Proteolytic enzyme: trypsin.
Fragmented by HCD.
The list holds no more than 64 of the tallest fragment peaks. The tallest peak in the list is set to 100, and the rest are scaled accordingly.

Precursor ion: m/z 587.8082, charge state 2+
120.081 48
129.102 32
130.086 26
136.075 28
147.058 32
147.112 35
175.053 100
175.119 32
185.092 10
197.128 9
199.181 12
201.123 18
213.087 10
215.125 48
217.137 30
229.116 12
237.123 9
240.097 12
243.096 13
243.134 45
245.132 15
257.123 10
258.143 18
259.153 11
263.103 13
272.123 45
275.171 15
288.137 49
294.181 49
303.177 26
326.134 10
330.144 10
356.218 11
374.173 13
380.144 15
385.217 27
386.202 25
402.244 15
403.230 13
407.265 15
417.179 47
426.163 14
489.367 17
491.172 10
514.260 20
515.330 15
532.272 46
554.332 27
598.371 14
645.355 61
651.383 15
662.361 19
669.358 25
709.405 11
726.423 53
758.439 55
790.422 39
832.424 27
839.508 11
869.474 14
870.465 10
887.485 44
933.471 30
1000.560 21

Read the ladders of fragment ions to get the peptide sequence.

The neutral mass of the precursor (m/z 587.8082, 2+) is 1173.602 Da.

y series | from C-terminus | start H2O + H+ (19.018):
y1 147.112: +128.094 = K
y2 275.171: +128.059 = Q
y3 403.230: +128.059 = Q
y4 532.272: +129.042 = E
y5 645.355: +113.083 = L/I
y6 758.439: +113.084 = L/I
y7 887.485: +129.046 = E
y8 1000.560: +113.075 = L/I
Last y -> MH+ (whole peptide): 174.05 = a gap consistent with S + S

b fragments, read from the N-terminus, starting with one proton (1.007):
b 175.053: +174.046 = a gap consistent with S + S
b 288.137: +113.084 = L/I
b 417.179: +129.042 = E

From these steps alone: (174.046 Da)LELLEQQK. Each L may be isoleucine.

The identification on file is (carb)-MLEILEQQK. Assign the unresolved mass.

174.046 Da is (carb)-M, whose residues add up to 174.046.
Calculated mass 1173.606 Da; observed 1173.602 Da.

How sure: confident
Explained peaks:
m/z 147.112: y1
m/z 275.171: y2
m/z 403.230: y3
m/z 532.272: y4
m/z 645.355: y5
m/z 758.439: y6
m/z 887.485: y7
m/z 1000.560: y8
m/z 175.053: b1
m/z 288.137: b2
m/z 417.179: b3
m/z 129.102: y1-H2O
m/z 130.086: y1-NH3
m/z 258.143: y2-NH3
m/z 385.217: y3-H2O
m/z 386.202: y3-NH3
m/z 514.260: y4-H2O
m/z 869.474: y7-H2O
m/z 147.058: a1
m/z 356.218: internal LEI